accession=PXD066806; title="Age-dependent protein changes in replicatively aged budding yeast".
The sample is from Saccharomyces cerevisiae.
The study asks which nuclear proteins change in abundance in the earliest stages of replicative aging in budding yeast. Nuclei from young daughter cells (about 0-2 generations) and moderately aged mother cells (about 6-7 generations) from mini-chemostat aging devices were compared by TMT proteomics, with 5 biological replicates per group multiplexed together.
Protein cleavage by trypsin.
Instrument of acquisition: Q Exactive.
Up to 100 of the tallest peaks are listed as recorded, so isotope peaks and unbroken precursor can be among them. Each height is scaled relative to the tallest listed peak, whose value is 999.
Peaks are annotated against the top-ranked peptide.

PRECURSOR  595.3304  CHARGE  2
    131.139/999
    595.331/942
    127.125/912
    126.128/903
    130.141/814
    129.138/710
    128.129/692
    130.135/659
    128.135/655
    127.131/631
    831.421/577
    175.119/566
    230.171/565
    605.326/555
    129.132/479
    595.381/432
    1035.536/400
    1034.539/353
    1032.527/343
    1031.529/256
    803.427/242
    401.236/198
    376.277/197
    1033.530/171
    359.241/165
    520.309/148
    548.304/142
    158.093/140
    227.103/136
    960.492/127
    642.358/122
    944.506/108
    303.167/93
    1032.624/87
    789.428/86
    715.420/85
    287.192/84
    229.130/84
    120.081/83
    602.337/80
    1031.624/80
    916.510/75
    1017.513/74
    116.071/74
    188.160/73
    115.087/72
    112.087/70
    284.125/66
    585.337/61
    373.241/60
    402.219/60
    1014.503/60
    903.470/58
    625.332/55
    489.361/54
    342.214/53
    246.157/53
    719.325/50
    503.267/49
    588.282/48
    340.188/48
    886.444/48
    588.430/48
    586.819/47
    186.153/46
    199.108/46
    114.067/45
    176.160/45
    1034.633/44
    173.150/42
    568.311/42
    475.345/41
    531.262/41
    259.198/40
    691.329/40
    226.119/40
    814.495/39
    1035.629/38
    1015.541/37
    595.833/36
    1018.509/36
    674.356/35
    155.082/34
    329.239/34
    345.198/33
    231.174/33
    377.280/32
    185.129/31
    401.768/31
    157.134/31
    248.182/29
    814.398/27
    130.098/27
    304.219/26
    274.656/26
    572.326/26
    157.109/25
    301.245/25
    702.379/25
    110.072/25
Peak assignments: reporter at 131.139, parent++ at 595.331, reporter at 127.125, reporter at 126.128, reporter at 130.141, reporter at 129.138, reporter at 128.129, reporter at 130.135, reporter at 128.135, reporter at 127.131, b6 at 831.421, y1 at 175.119, whole tag at 230.171, b4 at 605.326, reporter at 129.132, a6 at 803.427, b2 at 401.236, y3 at 359.241, a3 at 520.309, b3 at 548.304, y1-NH3 at 158.093, int PE at 227.103, y6 at 642.358, b7 at 944.506, y7 at 789.428, b1 at 287.192, y2-NH3 at 229.130, F immonium at 120.081, a7 at 916.510, R-NH3 immonium at 112.087, int GPE at 284.125, y5 at 585.337, a2 at 373.241, y8 at 903.470, y6-NH3 at 625.332, y3-NH3 at 342.214, y2 at 246.157, int PEL at 340.188, y8-NH3 at 886.444, parent-NH3++ at 586.819, int PE-CO at 199.108, y5-NH3 at 568.311, a1 at 259.198, b8 at 1015.541, parent++ M+1 at 595.833, int GP at 155.082, whole tag M+1 at 231.174, int LA at 185.129, int LA-CO at 157.134, b6-NH3 at 814.398, y1-H2O at 157.109, b5 at 702.379
Match: (+229.16)-GNFGPELAR
Confidence: confident
Modifications: a TMT 6/10/11-plex tag on the N-terminus
Theoretical neutral mass: 1188.6454 Da
Precursor error: +0.7 ppm
Matched intensity: 76%
Backbone bonds with an ion: 8 of 8
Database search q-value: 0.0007
From protein: Sphingolipid long chain base-responsive protein LSP1 (LSP1, Q12230)
Observed mass: 1188.646 Da
Peptide ends: one end was not made by the enzyme
Order not shown by the fragments: none